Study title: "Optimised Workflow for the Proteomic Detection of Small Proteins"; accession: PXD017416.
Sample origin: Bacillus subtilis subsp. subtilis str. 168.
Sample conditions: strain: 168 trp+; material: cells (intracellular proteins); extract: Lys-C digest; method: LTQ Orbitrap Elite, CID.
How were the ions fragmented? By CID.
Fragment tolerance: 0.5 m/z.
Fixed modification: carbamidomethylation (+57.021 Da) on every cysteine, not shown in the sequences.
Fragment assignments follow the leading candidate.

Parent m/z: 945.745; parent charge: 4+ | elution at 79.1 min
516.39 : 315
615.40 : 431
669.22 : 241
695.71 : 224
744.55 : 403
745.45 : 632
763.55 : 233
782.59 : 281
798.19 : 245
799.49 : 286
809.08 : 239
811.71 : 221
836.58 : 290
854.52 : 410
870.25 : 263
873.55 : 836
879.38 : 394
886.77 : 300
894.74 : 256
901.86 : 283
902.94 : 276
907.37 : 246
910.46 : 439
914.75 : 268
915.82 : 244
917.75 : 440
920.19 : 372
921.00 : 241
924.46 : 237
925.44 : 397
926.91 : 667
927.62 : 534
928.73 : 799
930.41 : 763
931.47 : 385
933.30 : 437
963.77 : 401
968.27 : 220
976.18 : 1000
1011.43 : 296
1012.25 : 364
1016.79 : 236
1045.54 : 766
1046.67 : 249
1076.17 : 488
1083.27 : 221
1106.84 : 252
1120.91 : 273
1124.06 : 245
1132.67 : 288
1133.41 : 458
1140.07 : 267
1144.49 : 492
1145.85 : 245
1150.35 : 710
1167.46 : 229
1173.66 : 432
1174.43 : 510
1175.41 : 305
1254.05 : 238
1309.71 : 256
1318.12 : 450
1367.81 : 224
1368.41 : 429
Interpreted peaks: 516.39 (y5); 615.40 (y6); 744.55 (y7); 873.55 (y8); 1045.54 (y10); 1144.49 (y11); 870.25 (b17++); 926.91 (b18++); 976.18 (b19++); 1011.43 (b20++); 1076.17 (b21++); 1132.67 (b22++); 1254.05 (b24++); 1318.12 (b25++); 1367.81 (b26++); 799.49 (b8-NH3); 1046.67 (y10 13C)
Sequences that fit:
- LN(deam)GGAM(ox)RVPTPNVSLVDLVAELNQEVTAEEVNAALK via the M+1 peak (prob. 75%)
- LNGGAM(ox)RVPTPN(deam)VSLVDLVAELNQEVTAEEVNAALK via the M+1 peak (prob. 15%)
Protein: Glyceraldehyde-3-phosphate dehydrogenase 1 (gapA, P09124)
Protein positions: 227-262
Species: Bacillus subtilis
Precursor neutral mass: 3778.951 Da (M+1 peak)